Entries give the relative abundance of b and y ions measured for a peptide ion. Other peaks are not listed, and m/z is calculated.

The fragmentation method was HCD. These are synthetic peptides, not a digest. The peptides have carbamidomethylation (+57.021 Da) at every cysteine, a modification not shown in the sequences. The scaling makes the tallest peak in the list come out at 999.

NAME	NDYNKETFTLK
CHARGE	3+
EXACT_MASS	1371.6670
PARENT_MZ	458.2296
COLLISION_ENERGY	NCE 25
m/z,intensité,attribution
147.1128,300,y1+
230.0771,250,b2+
254.6601,140,y4++
260.1969,180,y2+
305.1840,50,y5++
361.2445,500,y3+
393.1405,60,b3+
433.7527,150,y7++
490.7742,609,y8++
508.3130,579,y4+
572.3058,999,y9++
609.3607,450,y5+
629.8193,859,y10++
738.4033,310,y6+
764.3210,30,b6+
866.4982,110,y7+
980.5411,50,y8+
$$$$

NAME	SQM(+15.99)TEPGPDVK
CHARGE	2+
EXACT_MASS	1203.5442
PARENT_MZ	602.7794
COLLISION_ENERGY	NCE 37
m/z,intensité,attribution
147.1128,120,y1+
216.0979,430,b2+
246.1812,270,y2+
306.6712,20,y6++
361.2082,20,y3+
363.1333,70,b3+
458.2609,160,y4+
464.1810,20,b4+
515.2824,140,y5+
612.3351,999,y6+
741.3777,40,y7+
842.4254,80,y8+
989.4608,60,y9+
$$$$

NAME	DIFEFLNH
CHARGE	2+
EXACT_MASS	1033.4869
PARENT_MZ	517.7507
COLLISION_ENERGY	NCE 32
m/z,intensité,attribution
156.0768,639,y1+
229.1183,609,b2+
270.1197,859,y2+
376.1867,90,b3+
383.2037,330,y3+
403.6952,60,y6++
505.2293,40,b4+
530.2722,929,y4+
659.3148,490,y5+
806.3832,999,y6+
$$$$

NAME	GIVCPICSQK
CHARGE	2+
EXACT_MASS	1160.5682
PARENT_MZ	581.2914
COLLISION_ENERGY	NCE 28
m/z,intensité,attribution
147.1128,80,y1+
171.1128,210,b2+
270.1812,180,b3+
275.1714,20,y2+
362.2034,50,y3+
366.6891,50,y6++
430.2119,40,b4+
446.7044,210,y7++
496.2386,50,y8++
522.2341,100,y4+
635.3181,50,y5+
732.3709,999,y6+
892.4016,460,y7+
991.4700,210,y8+
$$$$

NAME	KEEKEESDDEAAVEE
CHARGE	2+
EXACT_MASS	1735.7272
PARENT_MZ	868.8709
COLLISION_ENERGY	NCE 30
m/z,intensité,attribution
148.0604,70,y1+
277.1030,300,y2+
376.1714,190,y3+
387.1874,90,b3+
447.2086,50,y4+
515.2824,100,b4+
545.7304,130,b9++
610.2517,120,b10++
644.3250,70,b5+
645.7703,679,b11++
681.2888,999,b12++
730.8230,420,b13++
773.3676,140,b6+
795.3443,170,b14++
860.3996,110,b7+
975.4266,120,b8+
1090.4535,130,b9+
1219.4961,130,b10+
1290.5332,200,b11+
1361.5703,480,b12+
1460.6387,300,b13+
$$$$

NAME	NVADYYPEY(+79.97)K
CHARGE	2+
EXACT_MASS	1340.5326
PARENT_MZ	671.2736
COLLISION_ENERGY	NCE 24
m/z,intensité,attribution
147.1128,20,y1+
214.1186,440,b2+
285.1557,100,b3+
390.1425,20,y2+
400.1827,100,b4+
563.2460,50,b5+
564.7179,20,y8++
614.2521,30,y9++
616.2378,420,y4+
726.3093,60,b6+
779.3011,230,y5+
942.3645,160,y6+
1057.3915,360,y7+
1128.4286,999,y8+
$$$$

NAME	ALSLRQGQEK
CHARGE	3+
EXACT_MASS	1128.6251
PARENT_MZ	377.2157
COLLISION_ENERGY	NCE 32
m/z,intensité,attribution
147.1128,330,y1+
185.1284,150,b2+
276.1554,100,y2+
373.2012,30,y6++
429.7432,100,y7++
461.2354,50,y4+
473.2592,999,y8++
529.8013,160,y9++
589.2940,50,y5+
745.3951,80,y6+
858.4792,30,y7+
945.5112,30,y8+
$$$$

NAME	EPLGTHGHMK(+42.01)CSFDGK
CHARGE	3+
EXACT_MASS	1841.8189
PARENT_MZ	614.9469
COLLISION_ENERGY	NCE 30
m/z,intensité,attribution
147.1128,170,y1+
204.1343,999,y2+
227.1026,20,b2+
319.1612,150,y3+
442.2025,30,y7++
466.2296,80,y4+
507.7228,150,y8++
553.2617,160,y5+
576.2523,100,y9++
604.7630,380,y10++
673.2924,619,y11++
713.2923,400,y6+
723.8163,220,y12++
752.3270,799,y13++
808.8690,539,y14++
848.8640,20,b15++
857.3954,30,y15++
883.3978,230,y7+
960.4356,50,b9+
1014.4383,180,y8+
1151.4972,60,y9+
1208.5187,90,y10+
$$$$

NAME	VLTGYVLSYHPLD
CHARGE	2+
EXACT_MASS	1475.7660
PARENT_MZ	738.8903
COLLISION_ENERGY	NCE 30
m/z,intensité,attribution
213.1598,999,b2+
314.2074,240,b3+
344.1816,559,y3+
481.2405,350,y4+
534.2922,240,b5+
632.8140,60,y11++
644.3038,130,y5+
689.3561,80,y12++
731.3359,689,y6+
844.4199,829,y7+
943.4883,729,y8+
1106.5516,230,y9+
1163.5731,519,y10+
1264.6208,839,y11+
1377.7048,60,y12+
$$$$

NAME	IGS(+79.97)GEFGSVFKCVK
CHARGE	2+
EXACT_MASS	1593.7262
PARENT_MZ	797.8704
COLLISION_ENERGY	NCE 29
m/z,intensité,attribution
147.1128,400,y1+
246.1812,160,y2+
338.1112,110,b3+
406.2119,519,y3+
524.1752,270,b5+
534.3068,320,y4+
536.2864,260,y9++
629.3184,290,y11++
681.3752,529,y5+
712.8176,150,y12++
780.4437,340,y6+
867.4757,280,y7+
924.4971,999,y8+
1071.5656,719,y9+
1200.6082,150,y10+
$$$$

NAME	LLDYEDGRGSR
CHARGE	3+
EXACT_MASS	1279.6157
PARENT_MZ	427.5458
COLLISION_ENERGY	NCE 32
m/z,intensité,attribution
175.1190,60,y1+
227.1754,60,b2+
266.6512,579,y5++
319.1725,60,y3+
324.1646,130,y6++
342.2024,20,b3+
388.6859,60,y7++
470.2176,849,y8++
527.7311,999,y9++
532.2950,20,y5+
584.2731,470,y10++
$$$$